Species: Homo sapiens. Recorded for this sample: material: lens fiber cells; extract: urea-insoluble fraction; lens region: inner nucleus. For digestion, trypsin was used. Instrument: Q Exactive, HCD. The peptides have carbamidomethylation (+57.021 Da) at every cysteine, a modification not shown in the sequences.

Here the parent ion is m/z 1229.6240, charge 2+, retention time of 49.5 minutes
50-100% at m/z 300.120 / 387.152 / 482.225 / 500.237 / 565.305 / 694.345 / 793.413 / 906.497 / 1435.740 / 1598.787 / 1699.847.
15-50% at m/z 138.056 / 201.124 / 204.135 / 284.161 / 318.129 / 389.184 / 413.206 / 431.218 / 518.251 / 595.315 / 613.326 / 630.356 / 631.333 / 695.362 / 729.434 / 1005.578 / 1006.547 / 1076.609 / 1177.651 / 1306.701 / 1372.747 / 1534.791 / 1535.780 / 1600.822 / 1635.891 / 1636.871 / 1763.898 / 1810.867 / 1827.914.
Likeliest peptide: ISTESIQTYEETAVIVETM[Oxidation]IGK
Chance of being right: 99%
Not ruled out: nothing close
PTMs: oxidation on M19 | Molecular formula: C106H176N24O40S | Precursor error: +5.6 ppm | Share of listed intensity explained: 68% | From protein: Filensin (BFSP1, Q12934) | Taxon: Homo sapiens | Precursor neutral mass: 2457.233 Da
Assignments: 201.12 is b2 | 204.14 is y2 | 284.16 is b3-H2O | 300.12 is int(STE-H2O) | 318.13 is int(STE) | 413.21 is b4-H2O | 431.22 is b4 | 500.24 is b5-H2O | 518.25 is b5 | 565.31 is y5 | 613.33 is b6-H2O | 631.33 is b6 | 694.35 is y6 | 793.41 is y7 | 906.50 is y8 | 1005.58 is y9 | 1076.61 is y10 | 1177.65 is y11 | 1306.70 is y12 | 1435.74 is y13 | 1598.79 is y14 | 1699.85 is y15 | 1810.87 is y16-NH3 | 1827.91 is y16